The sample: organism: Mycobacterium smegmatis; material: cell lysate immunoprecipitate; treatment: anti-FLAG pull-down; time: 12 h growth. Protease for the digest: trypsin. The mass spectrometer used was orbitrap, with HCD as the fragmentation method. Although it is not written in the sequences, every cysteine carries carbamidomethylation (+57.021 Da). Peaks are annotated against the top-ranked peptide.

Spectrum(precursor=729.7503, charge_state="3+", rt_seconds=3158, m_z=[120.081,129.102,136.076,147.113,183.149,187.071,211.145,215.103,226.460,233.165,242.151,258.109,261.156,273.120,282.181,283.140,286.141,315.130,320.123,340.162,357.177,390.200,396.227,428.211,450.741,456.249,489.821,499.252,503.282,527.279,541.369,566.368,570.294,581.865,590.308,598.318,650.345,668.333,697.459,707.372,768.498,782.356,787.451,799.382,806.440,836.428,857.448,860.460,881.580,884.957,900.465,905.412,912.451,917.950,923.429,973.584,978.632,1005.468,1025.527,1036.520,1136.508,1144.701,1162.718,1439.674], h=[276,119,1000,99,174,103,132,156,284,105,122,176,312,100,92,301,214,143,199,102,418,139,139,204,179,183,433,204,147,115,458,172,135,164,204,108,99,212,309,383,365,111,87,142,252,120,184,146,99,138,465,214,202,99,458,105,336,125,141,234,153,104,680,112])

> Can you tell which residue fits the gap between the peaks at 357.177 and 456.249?
Subtraction gives 99.072, which matches the residue mass of valine (V) (99.068).

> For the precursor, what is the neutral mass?
Using (m/z − 1.00728) × 3, the mass is 2186.229 Da.

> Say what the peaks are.
* 147.113 = y1+
* 541.369 = y5+
* 697.459 = y7+
* 768.498 = y8+
* 881.580 = y9+
* 978.632 = y10+
* 489.821 = y10++
* 1162.718 = y12+
* 581.865 = y12++
* 215.103 = b2+
* 286.141 = b3+
* 357.177 = b4+
* 456.249 = b5+
* 527.279 = b6+
* 598.318 = b7+
* 912.451 = b10+
* 1025.527 = b11+
* 129.102 = y1-H2O+
* 1144.701 = y12-H2O+
* 242.151 = internal AAV
* 258.109 = internal DAA
* 282.181 = internal PLA
* 315.130 = internal GEQ
* 428.211 = internal GEQL

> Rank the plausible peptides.
1. VDAAVAAGEQLPSPLAGVPLALK (prob. 0.99)

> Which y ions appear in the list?
y1, y5, y7, y8, y9, y10 and y12.

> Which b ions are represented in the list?
b2, b3, b4, b5, b6, b7, b10 and b11.

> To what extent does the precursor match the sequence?
The m/z calculates to 729.7510, so the error is -0.9 ppm.

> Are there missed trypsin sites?
None present.